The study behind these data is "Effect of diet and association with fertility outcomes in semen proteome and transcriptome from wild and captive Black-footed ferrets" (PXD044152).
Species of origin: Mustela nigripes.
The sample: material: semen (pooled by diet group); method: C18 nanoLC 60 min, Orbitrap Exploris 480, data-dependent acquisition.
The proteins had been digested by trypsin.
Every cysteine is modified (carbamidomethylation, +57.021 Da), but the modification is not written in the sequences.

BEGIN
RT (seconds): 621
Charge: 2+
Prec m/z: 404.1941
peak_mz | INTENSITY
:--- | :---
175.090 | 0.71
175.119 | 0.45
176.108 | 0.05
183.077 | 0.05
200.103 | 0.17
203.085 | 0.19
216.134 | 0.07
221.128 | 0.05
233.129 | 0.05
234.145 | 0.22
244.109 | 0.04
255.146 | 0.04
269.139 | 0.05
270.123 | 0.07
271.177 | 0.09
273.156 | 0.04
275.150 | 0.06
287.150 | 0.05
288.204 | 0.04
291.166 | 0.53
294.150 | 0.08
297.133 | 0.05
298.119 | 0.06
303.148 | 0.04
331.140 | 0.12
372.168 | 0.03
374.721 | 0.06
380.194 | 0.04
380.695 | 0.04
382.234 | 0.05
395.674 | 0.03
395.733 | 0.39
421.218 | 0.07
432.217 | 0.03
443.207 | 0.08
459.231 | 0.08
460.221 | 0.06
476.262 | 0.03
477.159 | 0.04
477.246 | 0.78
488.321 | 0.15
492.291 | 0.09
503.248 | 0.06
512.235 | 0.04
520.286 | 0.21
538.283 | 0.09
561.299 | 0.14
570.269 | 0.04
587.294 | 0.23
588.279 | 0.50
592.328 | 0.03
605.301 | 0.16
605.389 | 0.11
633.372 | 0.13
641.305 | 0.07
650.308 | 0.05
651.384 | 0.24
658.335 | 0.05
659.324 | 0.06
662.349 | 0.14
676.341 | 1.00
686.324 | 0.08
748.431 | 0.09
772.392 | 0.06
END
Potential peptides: {"MAQWGSK": "secure"}
Explained intensity: 57%
Bonds covered: 5 of 6
Measured neutral mass: 806.374 Da
Residues whose order the peaks leave open: S6-K7
Assigned peaks: {"a2+": 175.090, "int. AQ": 200.103, "b2+": 203.085, "y2-H2O+": 216.134, "y2+": 234.145, "int. WG": 244.109, "y3-H2O+": 273.156, "y3+": 291.166, "y5-H2O++": 294.150, "a3+": 303.148, "b3+": 331.140, "int. QWG": 372.168, "int. AQWG": 443.207, "y4-H2O+": 459.231, "y4-NH3+": 460.221, "y4+": 477.246, "y5-H2O+": 587.294, "y5-NH3+": 588.279, "y5+": 605.301, "y6-H2O+": 658.335, "y6+": 676.341}